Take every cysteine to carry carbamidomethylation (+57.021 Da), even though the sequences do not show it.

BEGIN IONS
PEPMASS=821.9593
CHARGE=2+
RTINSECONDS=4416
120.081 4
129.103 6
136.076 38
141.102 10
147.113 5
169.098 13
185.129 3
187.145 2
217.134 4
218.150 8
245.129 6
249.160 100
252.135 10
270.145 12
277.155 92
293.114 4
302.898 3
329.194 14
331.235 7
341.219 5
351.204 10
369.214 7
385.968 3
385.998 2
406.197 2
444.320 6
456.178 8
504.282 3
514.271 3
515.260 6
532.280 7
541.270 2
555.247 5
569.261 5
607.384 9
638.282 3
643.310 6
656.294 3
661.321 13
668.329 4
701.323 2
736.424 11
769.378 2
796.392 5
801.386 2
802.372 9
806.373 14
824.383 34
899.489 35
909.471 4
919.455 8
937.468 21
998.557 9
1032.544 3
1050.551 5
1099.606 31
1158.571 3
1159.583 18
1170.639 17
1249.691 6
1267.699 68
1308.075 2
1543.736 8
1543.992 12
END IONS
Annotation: 129.103 (y1-H2O), 136.076 (Y immonium), 141.102 (int(PA-CO)), 147.113 (y1), 169.098 (int(PA)), 185.129 (int(IA)), 218.150 (y2), 249.160 (a2), 252.135 (int(PAT-H2O)), 270.145 (int(PAT)), 277.155 (b2), 293.114 (int(YE)), 331.235 (y3), 369.214 (int(VPAT)), 406.197 (int(EYI)), 444.320 (y4), 456.178 (int(YEY)), 532.280 (int(PATVY)), 555.247 (int(VYEY)), 569.261 (int(YEYI)), 607.384 (y5), 661.321 (int(PATVYE)), 736.424 (y6), 899.489 (y7), 998.557 (y8), 1099.606 (y9), 1170.639 (y10), 1249.691 (y11-H2O), 1267.699 (y11)
Proposed sequence: YLVPATVYEYIIAK (99%)
Monoisotopic mass: 1641.9018 Da | Precursor error: +1.4 ppm | Backbone bonds with an ion: 12 of 13 | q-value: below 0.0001 | Neutral mass: 1641.904 Da

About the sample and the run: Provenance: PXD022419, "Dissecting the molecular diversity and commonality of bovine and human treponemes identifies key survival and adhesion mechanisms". Recorded for this sample: organism: Treponema phagedenis; material: cell pellet. Digestion protease: trypsin. Instrument for these spectra: Q Exactive.